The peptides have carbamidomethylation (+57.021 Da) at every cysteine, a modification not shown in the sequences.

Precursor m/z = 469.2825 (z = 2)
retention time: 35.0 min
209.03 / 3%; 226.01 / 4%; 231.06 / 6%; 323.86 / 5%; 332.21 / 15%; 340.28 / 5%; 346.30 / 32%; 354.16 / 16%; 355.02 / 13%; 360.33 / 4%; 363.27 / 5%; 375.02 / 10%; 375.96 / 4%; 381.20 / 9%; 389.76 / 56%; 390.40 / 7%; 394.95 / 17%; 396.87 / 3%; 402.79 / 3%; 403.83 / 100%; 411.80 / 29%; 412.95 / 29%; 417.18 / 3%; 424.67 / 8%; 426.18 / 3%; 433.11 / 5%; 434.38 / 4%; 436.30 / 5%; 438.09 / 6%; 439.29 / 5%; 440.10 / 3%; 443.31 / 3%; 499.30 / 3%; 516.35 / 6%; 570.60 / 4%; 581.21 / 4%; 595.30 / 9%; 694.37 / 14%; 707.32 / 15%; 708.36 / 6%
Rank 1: DKVRAHVL (0.99)
Modifications: none
Elemental formula: C41H72N14O11
Calculated monoisotopic mass: 936.5505 Da
Precursor mass error: -0.1 ppm
Bonds covered: 6 of 7
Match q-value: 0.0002
Organism: Schizosaccharomyces pombe
Interpreted peaks: 226.01 = b2-H2O | 231.06 = y2 | 354.16 = b6++ | 403.83 = b7++ | 411.80 = y7++ | 499.30 = b4 | 595.30 = y5 | 694.37 = y6 | 707.32 = b6 | 708.36 = b6 M+1

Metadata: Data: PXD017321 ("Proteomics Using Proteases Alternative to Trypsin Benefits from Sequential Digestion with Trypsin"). Derived from Schizosaccharomyces pombe OY26. Recorded for this sample: strain: oy26; material: whole cell lysate; extract: in-gel digest with AspN. Protease for the digest: Asp-N. The mass spectrometer used was LTQ Orbitrap Elite, with CID as the fragmentation method. Fragments were measured at unit resolution, so match them within 0.5 m/z.